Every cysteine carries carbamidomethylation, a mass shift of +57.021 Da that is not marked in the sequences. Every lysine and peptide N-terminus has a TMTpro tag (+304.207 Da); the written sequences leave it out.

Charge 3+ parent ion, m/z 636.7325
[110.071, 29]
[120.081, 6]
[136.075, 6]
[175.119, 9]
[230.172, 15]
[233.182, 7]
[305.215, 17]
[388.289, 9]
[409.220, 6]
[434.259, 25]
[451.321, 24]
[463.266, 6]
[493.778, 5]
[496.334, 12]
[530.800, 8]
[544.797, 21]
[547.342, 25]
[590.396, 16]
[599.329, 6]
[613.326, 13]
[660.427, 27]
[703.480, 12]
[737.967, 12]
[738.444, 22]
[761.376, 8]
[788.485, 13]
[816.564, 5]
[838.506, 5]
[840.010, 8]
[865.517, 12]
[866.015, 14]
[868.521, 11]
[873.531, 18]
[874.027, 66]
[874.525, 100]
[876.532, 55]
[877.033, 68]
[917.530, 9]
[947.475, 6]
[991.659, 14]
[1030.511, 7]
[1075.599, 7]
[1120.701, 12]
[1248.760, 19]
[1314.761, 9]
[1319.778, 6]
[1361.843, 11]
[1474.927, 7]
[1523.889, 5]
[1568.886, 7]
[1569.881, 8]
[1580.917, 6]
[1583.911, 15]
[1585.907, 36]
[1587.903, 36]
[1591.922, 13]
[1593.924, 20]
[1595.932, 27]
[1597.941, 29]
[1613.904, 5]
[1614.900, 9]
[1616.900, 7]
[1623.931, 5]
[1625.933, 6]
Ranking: {"ELLQESALIRK": "99%"}
Modifications: only the fixed ones
Formula: C73[13C]14H152N18[15N]4O24
Calculated mass: 1907.1701 Da
Error: +2.9 ppm
Intensity explained: 25%
Bond coverage: 7 of 10
From protein: Heat shock protein 75 kDa, mitochondrial (TRAP1, Q12931)
Location: 403-413
Organism: Homo sapiens
Measured neutral mass: 1907.176 Da
Fragment matches: 660.427 b(3), 547.342 b(2), 434.259 b(1), 451.321 y(1), 1248.760 y(8), 305.215 cleaved tag, 590.396 y(2)-NH3, 991.659 y(6), 788.485 b(4), 496.334 y(6)^2, 1120.701 y(7), 703.480 y(3)-NH3, 737.967 y(10)^2, 1361.843 y(9), 917.530 b(5), 1075.599 b(7), 1474.927 y(10), 816.564 y(4)-NH3

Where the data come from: The sample under study is from Homo sapiens. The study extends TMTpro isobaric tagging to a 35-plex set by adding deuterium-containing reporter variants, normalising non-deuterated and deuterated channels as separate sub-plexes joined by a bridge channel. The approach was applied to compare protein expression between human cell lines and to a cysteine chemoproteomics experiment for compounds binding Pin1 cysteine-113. Sample conditions: material: cells. The digest was prepared with trypsin. The technique used to fragment the peptides was HCD.